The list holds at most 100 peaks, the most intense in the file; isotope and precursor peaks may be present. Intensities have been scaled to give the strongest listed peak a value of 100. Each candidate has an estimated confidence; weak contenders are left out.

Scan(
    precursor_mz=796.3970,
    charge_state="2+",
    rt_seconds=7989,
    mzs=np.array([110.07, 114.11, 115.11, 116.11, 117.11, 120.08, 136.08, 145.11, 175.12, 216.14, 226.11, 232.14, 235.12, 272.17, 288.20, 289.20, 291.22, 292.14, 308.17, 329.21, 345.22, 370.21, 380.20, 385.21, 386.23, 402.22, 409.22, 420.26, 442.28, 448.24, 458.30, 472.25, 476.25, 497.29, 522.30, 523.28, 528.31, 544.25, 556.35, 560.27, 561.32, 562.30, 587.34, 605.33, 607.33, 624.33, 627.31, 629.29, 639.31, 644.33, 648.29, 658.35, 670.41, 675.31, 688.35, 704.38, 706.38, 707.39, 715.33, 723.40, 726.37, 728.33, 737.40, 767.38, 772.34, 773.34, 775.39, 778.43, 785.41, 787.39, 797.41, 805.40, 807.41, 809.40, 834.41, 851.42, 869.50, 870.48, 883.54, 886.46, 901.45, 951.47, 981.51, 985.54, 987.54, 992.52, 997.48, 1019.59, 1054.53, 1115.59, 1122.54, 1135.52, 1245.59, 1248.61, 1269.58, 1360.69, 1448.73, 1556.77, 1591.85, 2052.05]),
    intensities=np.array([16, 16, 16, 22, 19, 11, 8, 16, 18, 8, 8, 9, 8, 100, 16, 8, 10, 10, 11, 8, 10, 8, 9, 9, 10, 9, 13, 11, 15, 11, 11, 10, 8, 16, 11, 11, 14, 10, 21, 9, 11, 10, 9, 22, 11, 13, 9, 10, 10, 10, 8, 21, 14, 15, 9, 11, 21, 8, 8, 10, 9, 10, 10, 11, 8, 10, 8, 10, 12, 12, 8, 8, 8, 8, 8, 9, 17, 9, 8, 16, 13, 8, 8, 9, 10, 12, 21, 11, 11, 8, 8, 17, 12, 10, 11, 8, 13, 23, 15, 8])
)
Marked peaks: y1 175.12, y2 288.20, y6 658.35, y7 787.39, y8 886.46, y9 985.54, y12 1360.69, b1 232.14, b2 345.22, b3 458.30, b5 706.38, y3-18 385.21, b5-18 688.35, whole tag 145.11, reporter 114.11, reporter 115.11, reporter 116.11, reporter 117.11, b5 isotope 707.39
Putative IDs:
1) [iTRAQ4plex]-SILC[Methylthio]VVESPADLR (0.90)
PTMs: an iTRAQ 4-plex tag on the N-terminus and methylthio (MMTS) blocking on C4
Molecular formula: C65[13C]3H118N17[15N]O21S2
Calculated monoisotopic mass: 1590.8231 Da
Mass error: -27.4 ppm
Matched intensity: 21%
Cleavages seen: 9 of 12
From protein: Recombination protein RecR (recR, B5EJE1)
Position in protein: 80-92
Species: Acidithiobacillus ferrooxidans

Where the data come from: The sample material stems from Acidithiobacillus ferrooxidans ATCC 53993. Recorded for this sample: strain: ATCC 53993; material: cells; itraq mix: control (114), adapted to 100 mM CdSO4 (115), 60 min shock in 75 mM CdSO4 (116). Digested with trypsin. Mass spectrometer: TripleTOF 5600.